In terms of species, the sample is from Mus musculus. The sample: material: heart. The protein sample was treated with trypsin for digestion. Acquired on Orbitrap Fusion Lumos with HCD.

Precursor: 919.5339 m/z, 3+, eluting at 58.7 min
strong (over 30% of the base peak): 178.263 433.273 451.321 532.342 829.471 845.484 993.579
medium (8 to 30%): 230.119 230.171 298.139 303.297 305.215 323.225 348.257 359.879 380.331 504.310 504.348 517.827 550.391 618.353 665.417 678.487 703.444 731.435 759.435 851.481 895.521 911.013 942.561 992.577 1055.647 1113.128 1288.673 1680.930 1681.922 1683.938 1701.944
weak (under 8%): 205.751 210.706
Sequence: (+304.21)-QVPAEILPSPQK(+304.21)TPEVTASR
Posterior probability: 0.90
Monoisotopic mass: 2755.5729 Da
Precursor error: +2.5 ppm
Intensity explained: 36%
Bond coverage: 6 of 19
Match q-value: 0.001
Residues the ladder does not order: P3-E5, P8-S9, P10-R20
Fragment annotation: 759.44 -> y11++, 1701.94 -> y13+, 851.48 -> y13++, 1113.13 -> y18++, 433.27 -> b1+, 532.34 -> b2+, 829.47 -> b5+, 942.56 -> b6+, 1055.65 -> b7+, 1683.94 -> y13-H2O+, 504.35 -> a2+, 298.14 -> int PAE, 305.22 -> cleaved tag
Apparently also in the isolation window: (+304.21)-AQNLNPMVDVK(+304.21) [z=2] - 451.32 -> y1+, 504.31 -> b2+, 550.39 -> y2+, 618.35 -> b3+, 665.42 -> y3+, 731.44 -> b4+, 845.48 -> b5+, 895.52 -> y5+, 992.58 -> y6+